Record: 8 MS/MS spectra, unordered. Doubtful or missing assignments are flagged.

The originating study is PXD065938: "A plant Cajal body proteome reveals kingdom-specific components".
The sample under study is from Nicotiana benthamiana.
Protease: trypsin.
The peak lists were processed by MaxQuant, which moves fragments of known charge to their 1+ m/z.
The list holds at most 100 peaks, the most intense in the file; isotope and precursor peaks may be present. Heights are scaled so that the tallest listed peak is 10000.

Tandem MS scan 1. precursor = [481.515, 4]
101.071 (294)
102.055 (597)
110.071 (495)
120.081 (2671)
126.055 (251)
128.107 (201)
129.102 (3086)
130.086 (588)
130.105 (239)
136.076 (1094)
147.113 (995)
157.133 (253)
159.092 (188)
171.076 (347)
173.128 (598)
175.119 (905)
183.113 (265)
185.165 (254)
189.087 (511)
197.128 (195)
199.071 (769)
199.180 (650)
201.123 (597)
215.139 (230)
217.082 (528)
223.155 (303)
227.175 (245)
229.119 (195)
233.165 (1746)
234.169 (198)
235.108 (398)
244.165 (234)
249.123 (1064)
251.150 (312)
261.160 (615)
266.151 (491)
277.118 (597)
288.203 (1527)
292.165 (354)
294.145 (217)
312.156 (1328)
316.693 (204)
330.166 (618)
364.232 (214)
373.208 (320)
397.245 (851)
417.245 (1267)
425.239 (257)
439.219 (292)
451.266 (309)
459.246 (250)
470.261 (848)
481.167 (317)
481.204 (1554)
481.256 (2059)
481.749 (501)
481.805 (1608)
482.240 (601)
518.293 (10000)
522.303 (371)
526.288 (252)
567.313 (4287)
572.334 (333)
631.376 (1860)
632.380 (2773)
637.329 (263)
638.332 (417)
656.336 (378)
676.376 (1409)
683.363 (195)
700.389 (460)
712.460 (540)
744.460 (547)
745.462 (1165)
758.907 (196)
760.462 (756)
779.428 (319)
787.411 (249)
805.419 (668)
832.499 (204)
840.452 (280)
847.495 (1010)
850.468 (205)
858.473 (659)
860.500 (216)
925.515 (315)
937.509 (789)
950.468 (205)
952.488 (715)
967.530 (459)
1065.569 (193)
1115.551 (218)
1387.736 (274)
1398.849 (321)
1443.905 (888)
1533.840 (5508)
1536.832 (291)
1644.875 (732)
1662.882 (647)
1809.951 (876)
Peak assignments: [(102.055, "imm(E)"), (120.081, "imm(F)"), (129.102, "y1-H2O"), (130.086, "y1-NH3"), (130.105, "y1-H2O M+1"), (136.076, "imm(Y)"), (147.113, "y1"), (233.165, "a2"), (234.169, "a2 M+1"), (261.160, "b2"), (292.165, "int PPP"), (373.208, "y3"), (470.261, "y4"), (567.313, "y5"), (676.376, "int PRPPLD"), (758.907, "y13-NH3^2"), (858.473, "y7"), (1065.569, "b9"), (1533.840, "y13"), (1644.875, "y14-H2O"), (1662.882, "y14"), (1809.951, "y15")]
Putative peptide: LFEPRPPLDYKPPPEK
Confidence: 75%
Close rivals: none

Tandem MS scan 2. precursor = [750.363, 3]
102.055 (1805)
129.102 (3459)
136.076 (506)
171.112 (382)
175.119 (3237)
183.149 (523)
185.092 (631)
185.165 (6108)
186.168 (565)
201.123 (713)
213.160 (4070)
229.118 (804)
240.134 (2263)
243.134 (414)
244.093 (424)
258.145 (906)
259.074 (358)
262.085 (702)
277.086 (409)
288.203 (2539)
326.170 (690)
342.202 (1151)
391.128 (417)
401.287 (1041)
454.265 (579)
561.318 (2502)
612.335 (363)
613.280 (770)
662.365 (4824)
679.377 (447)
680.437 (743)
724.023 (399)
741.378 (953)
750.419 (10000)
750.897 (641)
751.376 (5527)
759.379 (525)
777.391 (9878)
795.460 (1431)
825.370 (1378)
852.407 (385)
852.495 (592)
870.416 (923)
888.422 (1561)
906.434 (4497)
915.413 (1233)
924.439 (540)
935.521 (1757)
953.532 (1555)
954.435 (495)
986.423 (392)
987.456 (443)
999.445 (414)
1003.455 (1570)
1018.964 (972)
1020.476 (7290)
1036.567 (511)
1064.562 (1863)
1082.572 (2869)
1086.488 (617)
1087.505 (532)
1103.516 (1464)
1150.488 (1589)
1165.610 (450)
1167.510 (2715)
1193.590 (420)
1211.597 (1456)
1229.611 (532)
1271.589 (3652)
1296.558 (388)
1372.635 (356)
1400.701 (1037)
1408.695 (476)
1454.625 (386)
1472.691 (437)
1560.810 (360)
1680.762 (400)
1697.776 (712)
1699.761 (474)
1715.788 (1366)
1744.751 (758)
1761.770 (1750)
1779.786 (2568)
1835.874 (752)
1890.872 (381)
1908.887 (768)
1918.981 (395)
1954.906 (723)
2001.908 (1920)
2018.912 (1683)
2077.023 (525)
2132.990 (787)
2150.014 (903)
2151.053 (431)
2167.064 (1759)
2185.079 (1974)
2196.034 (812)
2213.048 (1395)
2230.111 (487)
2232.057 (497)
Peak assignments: [(102.055, "imm(E)"), (175.119, "y1"), (185.165, "a2"), (186.168, "a2 M+1"), (201.123, "int LD-CO"), (213.160, "b2"), (229.118, "int LD"), (240.134, "int EK-H2O"), (243.134, "int LE"), (244.093, "int NE"), (258.145, "int EK"), (259.074, "int EM[Oxidation]-H2O"), (262.085, "int M[Oxidation]N"), (277.086, "int EM[Oxidation]"), (288.203, "y2"), (326.170, "int PLD"), (342.202, "b3"), (391.128, "int EM[Oxidation]N"), (401.287, "y3"), (454.265, "int KPLD"), (561.318, "y4"), (613.280, "int PLDGTE"), (662.365, "y5"), (680.437, "b6"), (759.379, "y6-H2O"), (777.391, "y6"), (795.460, "b7"), (888.422, "y7-H2O"), (906.434, "y7"), (935.521, "b9-H2O"), (953.532, "b9"), (1003.455, "y8-NH3"), (1018.964, "y17^2"), (1020.476, "y8"), (1064.562, "b10-H2O"), (1082.572, "b10"), (1103.516, "y9-CH4SO"), (1150.488, "y9-NH3"), (1165.610, "b11-CH4SO"), (1167.510, "y9"), (1211.597, "b11-H2O"), (1229.611, "b11"), (1296.558, "y10"), (1408.695, "b13-CH4SO"), (1454.625, "y12"), (1472.691, "b13"), (1715.788, "y15-CH4SO"), (1761.770, "y15-H2O"), (1779.786, "y15"), (1890.872, "y16-NH3"), (2018.912, "y17-H2O"), (2132.990, "y18-NH3"), (2150.014, "y18")]
Putative peptide: VLEKPLDGTEM[Oxidation]NEDTC[Carbamidomethyl]ILR
Confidence: 75%
Close rivals: none

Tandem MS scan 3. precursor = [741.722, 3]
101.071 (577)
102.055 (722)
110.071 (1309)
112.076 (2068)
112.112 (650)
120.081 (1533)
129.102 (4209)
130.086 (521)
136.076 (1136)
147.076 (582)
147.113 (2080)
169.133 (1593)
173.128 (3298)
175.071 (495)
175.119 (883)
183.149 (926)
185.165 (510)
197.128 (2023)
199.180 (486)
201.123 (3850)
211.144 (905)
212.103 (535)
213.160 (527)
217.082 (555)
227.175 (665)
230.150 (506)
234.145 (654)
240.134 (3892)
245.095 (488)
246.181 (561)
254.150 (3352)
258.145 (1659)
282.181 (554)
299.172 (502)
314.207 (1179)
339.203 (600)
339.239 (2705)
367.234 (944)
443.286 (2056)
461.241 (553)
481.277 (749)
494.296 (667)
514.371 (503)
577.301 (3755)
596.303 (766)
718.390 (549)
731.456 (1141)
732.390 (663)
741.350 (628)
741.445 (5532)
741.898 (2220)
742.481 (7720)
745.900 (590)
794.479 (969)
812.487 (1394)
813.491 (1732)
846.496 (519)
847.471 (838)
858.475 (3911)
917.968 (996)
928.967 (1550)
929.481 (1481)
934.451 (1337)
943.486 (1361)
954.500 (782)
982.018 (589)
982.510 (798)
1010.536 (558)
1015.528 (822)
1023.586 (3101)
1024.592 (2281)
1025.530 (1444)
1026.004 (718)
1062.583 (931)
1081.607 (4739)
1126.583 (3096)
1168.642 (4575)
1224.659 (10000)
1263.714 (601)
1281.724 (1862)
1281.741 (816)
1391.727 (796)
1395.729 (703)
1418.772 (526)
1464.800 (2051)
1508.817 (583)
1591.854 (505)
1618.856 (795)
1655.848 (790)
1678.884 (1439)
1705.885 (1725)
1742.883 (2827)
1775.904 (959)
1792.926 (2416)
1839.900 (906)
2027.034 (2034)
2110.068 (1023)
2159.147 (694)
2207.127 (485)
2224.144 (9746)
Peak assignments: [(102.055, "imm(E)"), (110.071, "imm(H)"), (129.102, "y1-H2O"), (130.086, "y1-NH3"), (147.113, "y1"), (234.145, "y2"), (577.301, "y5"), (745.900, "y14-H2O^2"), (794.479, "y8-CH4SO"), (858.475, "y8"), (929.481, "b9"), (1010.536, "b10-H2O"), (1025.530, "y20-H2O^2"), (1395.729, "y13"), (1508.817, "y14")]
Putative peptide: [Acetyl]-LGGLNSMLTVEHAPAIPM[Oxidation]VSK
Confidence: 30%
Close rivals: none

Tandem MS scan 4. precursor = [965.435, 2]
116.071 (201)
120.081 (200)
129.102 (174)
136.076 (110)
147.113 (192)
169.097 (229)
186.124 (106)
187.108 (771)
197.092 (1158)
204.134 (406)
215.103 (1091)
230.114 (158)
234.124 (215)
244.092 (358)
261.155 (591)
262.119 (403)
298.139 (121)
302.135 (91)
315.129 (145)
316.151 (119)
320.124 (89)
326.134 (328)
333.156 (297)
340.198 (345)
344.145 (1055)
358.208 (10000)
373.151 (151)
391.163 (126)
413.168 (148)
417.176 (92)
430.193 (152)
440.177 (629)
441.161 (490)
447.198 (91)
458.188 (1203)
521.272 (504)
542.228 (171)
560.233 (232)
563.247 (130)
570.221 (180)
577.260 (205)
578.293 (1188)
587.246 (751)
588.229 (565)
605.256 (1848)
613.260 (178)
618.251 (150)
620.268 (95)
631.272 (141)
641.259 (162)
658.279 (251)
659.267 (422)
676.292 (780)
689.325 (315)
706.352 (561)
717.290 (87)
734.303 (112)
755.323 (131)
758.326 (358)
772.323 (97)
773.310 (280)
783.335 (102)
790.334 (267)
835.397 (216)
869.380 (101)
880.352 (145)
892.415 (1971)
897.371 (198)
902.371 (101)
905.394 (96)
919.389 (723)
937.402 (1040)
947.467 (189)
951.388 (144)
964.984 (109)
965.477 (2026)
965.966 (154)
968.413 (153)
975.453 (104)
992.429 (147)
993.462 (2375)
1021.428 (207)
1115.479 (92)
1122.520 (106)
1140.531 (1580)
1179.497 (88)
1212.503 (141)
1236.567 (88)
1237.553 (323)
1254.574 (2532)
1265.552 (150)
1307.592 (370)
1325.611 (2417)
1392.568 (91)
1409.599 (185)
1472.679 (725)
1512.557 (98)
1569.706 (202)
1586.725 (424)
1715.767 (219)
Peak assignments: no assignments
Putative peptide: unknown

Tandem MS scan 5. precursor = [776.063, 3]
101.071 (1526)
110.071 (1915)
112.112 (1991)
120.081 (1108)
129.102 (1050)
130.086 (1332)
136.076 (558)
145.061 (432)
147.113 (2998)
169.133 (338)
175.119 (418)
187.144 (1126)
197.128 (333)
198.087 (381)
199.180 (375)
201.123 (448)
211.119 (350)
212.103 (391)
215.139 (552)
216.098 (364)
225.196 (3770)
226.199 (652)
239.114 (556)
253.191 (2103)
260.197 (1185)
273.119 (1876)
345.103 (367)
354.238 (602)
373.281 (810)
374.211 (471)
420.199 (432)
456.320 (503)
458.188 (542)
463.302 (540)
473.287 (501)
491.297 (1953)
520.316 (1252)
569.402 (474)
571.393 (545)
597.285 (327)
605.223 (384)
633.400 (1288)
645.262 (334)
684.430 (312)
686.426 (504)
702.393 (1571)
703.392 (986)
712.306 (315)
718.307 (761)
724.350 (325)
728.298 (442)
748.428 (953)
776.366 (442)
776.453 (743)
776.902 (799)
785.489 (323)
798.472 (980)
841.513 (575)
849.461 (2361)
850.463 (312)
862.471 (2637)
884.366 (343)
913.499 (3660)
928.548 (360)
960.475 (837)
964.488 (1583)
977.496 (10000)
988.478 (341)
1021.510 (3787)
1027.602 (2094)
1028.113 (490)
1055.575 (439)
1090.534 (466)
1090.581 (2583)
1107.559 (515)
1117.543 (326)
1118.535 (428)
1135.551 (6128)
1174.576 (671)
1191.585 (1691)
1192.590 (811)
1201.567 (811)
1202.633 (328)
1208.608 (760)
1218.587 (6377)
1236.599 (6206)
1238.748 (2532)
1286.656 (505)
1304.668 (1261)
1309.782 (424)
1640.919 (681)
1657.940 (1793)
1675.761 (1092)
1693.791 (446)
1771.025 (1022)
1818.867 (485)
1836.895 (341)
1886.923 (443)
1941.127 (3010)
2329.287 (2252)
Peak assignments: no assignments
Putative peptide: no peptide assigned

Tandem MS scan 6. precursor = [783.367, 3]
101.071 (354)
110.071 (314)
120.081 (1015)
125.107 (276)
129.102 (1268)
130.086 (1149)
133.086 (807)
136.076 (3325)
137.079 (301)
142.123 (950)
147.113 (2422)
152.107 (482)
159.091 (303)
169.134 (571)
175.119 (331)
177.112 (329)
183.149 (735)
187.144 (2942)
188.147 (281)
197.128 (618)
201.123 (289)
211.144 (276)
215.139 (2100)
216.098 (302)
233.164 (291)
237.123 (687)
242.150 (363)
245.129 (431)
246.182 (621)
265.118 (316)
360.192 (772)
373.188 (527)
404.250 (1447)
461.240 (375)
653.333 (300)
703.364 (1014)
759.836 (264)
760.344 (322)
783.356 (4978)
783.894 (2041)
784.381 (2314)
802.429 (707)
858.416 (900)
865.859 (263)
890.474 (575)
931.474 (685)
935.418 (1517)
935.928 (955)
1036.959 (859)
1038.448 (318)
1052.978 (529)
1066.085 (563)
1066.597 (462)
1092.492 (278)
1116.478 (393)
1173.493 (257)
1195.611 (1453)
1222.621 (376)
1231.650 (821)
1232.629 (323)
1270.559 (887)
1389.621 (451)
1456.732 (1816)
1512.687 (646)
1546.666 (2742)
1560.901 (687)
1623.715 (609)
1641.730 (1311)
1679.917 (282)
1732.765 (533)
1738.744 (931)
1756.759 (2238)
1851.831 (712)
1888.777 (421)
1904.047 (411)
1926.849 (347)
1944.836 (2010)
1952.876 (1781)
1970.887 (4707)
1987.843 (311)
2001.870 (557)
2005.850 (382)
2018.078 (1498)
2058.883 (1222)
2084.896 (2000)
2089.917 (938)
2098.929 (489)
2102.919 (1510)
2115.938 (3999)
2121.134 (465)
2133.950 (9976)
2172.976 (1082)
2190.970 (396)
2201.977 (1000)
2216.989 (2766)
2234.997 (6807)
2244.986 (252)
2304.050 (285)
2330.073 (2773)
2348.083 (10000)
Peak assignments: [(120.081, "imm(F)"), (129.102, "y1-H2O"), (130.086, "y1-NH3"), (136.076, "imm(Y)"), (137.079, "imm(Y) M+1"), (147.113, "y1"), (187.144, "a2"), (188.147, "a2 M+1"), (197.128, "b2-H2O"), (201.123, "int TV"), (215.139, "b2"), (237.123, "int TY-CO"), (245.129, "int PF"), (246.182, "y2"), (265.118, "int TY"), (360.192, "b3-H2O"), (404.250, "y4"), (461.240, "b4-H2O"), (703.364, "y7"), (802.429, "y8"), (931.474, "y9"), (935.418, "y17^2"), (935.928, "y17^2 M+1"), (1116.478, "b9"), (1173.493, "b10"), (1270.559, "b11"), (1512.687, "y14"), (1546.666, "b13"), (1623.715, "y15-H2O"), (1641.730, "y15"), (1732.765, "b15"), (1738.744, "y16-H2O"), (1756.759, "y16"), (1851.831, "y17-H2O"), (1926.849, "b17-H2O"), (1944.836, "b17"), (1952.876, "y18-H2O"), (1970.887, "y18"), (2001.870, "b18"), (2084.896, "b19-H2O"), (2102.919, "b19"), (2115.938, "y19-H2O"), (2133.950, "y19"), (2201.977, "b20"), (2216.989, "y20-H2O"), (2234.997, "y20"), (2348.083, "p")]
Putative peptide: LTYTLDEIEGPFEVSPDGTVK and a calcium ion in place of two protons (+37.947 Da), position not fixed by the fragments
Confidence: 90%
Close rivals: none

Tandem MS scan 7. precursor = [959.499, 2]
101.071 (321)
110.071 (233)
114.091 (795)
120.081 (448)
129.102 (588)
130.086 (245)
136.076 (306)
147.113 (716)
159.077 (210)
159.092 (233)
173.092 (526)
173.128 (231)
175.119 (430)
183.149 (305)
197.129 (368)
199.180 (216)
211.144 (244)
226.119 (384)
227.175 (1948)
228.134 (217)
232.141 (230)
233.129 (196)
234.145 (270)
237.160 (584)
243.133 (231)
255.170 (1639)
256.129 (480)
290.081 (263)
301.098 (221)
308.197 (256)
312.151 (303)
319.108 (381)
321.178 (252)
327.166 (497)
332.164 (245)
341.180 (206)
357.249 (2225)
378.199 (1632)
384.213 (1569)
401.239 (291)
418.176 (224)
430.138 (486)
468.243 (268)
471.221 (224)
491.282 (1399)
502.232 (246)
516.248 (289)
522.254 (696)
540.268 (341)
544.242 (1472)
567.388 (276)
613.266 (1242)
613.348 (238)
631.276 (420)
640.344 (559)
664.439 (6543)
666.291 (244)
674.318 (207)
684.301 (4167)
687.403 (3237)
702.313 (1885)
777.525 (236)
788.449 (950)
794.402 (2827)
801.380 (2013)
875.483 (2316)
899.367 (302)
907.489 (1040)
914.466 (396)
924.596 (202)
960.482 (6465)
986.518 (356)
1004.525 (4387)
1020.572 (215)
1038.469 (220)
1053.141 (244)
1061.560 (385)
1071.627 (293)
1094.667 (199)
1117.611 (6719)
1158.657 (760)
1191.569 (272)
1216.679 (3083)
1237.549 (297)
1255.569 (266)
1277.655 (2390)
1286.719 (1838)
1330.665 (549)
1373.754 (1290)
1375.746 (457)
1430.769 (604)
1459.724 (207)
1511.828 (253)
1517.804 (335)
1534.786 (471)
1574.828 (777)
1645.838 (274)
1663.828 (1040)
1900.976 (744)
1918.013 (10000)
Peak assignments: [(114.091, "a1"), (129.102, "y1-H2O"), (130.086, "y1-NH3"), (147.113, "y1"), (159.077, "int SA"), (197.129, "int PV"), (227.175, "a2"), (234.145, "y2"), (237.160, "b2-H2O"), (243.133, "int IE"), (255.170, "b2"), (290.081, "int EC[Carbamidomethyl]"), (301.098, "int C[Carbamidomethyl]SA-H2O"), (319.108, "int C[Carbamidomethyl]SA"), (321.178, "y3"), (378.199, "y4"), (384.213, "b3"), (418.176, "int C[Carbamidomethyl]SAV"), (491.282, "y5"), (516.248, "a4"), (544.242, "b4"), (613.266, "b5-H2O"), (631.276, "b5"), (674.318, "a6"), (684.301, "b6-H2O"), (687.403, "y7"), (702.313, "b6"), (788.449, "y8"), (801.380, "b7"), (875.483, "y9"), (914.466, "b8"), (986.518, "y10-H2O"), (1004.525, "y10"), (1117.611, "y11"), (1216.679, "y12"), (1534.786, "y15"), (1663.828, "y16")]
Putative peptide: [Acetyl]-VIEC[Carbamidomethyl]SAVIESTPVIGSSK
Confidence: 90%
Close rivals: none
Matched intensity: 48% | Protein: Coilin-like protein (U6BQ51) | Protein positions: 191-208

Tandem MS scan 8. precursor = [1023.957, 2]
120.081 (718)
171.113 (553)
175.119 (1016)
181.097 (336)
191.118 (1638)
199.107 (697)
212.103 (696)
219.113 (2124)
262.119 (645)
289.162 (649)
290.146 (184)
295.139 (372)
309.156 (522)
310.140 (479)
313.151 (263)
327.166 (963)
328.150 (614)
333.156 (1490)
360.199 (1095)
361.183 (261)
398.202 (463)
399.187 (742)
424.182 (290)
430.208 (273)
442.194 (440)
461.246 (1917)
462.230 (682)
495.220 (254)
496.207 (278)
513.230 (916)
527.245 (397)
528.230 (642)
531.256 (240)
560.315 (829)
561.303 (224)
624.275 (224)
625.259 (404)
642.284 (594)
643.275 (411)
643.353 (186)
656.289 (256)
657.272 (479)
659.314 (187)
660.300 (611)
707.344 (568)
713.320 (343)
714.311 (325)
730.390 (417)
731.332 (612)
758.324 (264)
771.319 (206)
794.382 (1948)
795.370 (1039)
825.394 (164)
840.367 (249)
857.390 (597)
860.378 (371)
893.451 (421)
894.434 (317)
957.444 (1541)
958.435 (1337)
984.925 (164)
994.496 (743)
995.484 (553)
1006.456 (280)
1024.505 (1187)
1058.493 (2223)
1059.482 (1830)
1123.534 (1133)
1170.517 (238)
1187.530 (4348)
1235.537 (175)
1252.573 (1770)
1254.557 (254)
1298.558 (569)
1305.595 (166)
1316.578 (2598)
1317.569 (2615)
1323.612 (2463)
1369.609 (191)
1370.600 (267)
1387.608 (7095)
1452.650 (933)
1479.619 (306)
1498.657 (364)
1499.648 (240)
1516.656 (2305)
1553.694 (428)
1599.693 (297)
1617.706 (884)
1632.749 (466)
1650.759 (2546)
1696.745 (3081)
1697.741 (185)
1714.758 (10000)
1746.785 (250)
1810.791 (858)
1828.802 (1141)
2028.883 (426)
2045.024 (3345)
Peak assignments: [(120.081, "imm(F)"), (171.113, "int PT-CO"), (175.119, "y1"), (181.097, "int PT-H2O"), (191.118, "a2"), (199.107, "int PT"), (212.103, "int NP"), (219.113, "b2"), (262.119, "int FN"), (289.162, "y2"), (295.139, "int NPT-H2O"), (310.140, "int PTQ[Deamidated]-H2O"), (313.151, "int NPT"), (328.150, "int PTQ[Deamidated]"), (333.156, "b3"), (360.199, "y3"), (399.187, "int PTQ[Deamidated]A"), (430.208, "b4"), (442.194, "int NPTQ[Deamidated]"), (461.246, "y4"), (528.230, "int PTQ[Deamidated]AE"), (531.256, "b5"), (560.315, "y5"), (642.284, "b6-H2O"), (643.275, "b6-NH3"), (643.353, "y6-CH4SO"), (657.272, "int PTQ[Deamidated]AEE"), (660.300, "b6"), (707.344, "y6"), (713.320, "b7-H2O"), (714.311, "b7-NH3"), (731.332, "b7"), (794.382, "y7"), (860.378, "b8"), (893.451, "y8-CH4SO"), (957.444, "y8"), (994.496, "y9-CH4SO"), (1058.493, "y9"), (1123.534, "y10-CH4SO"), (1170.517, "y10-NH3"), (1187.530, "y10"), (1252.573, "y11-CH4SO"), (1298.558, "y11-H2O"), (1316.578, "y11"), (1323.612, "y12-CH4SO"), (1369.609, "y12-H2O"), (1370.600, "y12-NH3"), (1387.608, "y12"), (1452.650, "y13-CH4SO"), (1498.657, "y13-H2O"), (1499.648, "y13-H2O M+1"), (1516.656, "y13"), (1599.693, "y14-H2O"), (1617.706, "y14"), (1650.759, "y15-CH4SO"), (1696.745, "y15-H2O"), (1697.741, "y15-H2O M+1"), (1714.758, "y15"), (1810.791, "y16-H2O"), (1828.802, "y16")]
Putative peptide: AFNPTQ[Deamidated]AEETYSM[Oxidation]VTANR
Confidence: 99%
Close rivals: none
Matched intensity: 76%